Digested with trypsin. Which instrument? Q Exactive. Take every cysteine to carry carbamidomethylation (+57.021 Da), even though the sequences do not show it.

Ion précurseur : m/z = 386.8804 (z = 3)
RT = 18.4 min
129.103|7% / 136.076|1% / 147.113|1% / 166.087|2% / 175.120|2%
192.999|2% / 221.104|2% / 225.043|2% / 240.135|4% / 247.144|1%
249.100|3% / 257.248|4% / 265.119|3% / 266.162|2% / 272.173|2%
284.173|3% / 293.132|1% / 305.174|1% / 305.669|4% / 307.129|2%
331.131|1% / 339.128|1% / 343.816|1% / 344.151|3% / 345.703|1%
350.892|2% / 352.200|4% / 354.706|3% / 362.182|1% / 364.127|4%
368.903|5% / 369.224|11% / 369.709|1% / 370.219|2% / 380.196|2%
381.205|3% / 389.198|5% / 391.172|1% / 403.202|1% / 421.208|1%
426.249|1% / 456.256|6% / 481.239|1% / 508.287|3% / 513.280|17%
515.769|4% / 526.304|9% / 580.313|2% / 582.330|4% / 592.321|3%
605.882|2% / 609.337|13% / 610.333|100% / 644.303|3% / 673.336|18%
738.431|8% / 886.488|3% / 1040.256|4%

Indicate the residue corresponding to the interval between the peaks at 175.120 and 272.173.
The spacing comes out at 97.053. That corresponds to proline (P), residue mass 97.053.

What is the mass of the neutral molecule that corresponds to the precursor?
1157.619 Da, obtained as 3 × (m/z − 1.00728).

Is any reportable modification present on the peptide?
No reportable modification.

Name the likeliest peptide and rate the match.
KYEKPGSPPR, 99%

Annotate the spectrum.
136.076  Y immonium
175.120  y1
272.173  y2
305.669  y6++
352.200  y3-NH3
369.224  y3
369.709  y7++
381.205  p-NH3+++
403.202  b3-H2O
421.208  b3
456.256  y4
513.280  y5
515.769  y9++
592.321  y6-H2O
610.333  y6
738.431  y7

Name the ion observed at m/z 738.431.
m/z 738.431 is due to y7, that is, the last 7 residues (KPGSPPR), charge 1+.

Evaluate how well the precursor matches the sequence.
m/z (calc) = 386.8804; error = +0.1 ppm.

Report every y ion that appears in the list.
y1, y2, y3, y4, y5, y6, y7 and y9.

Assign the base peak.
m/z 610.333 is y6: the last 6 residues (PGSPPR), charge 1+.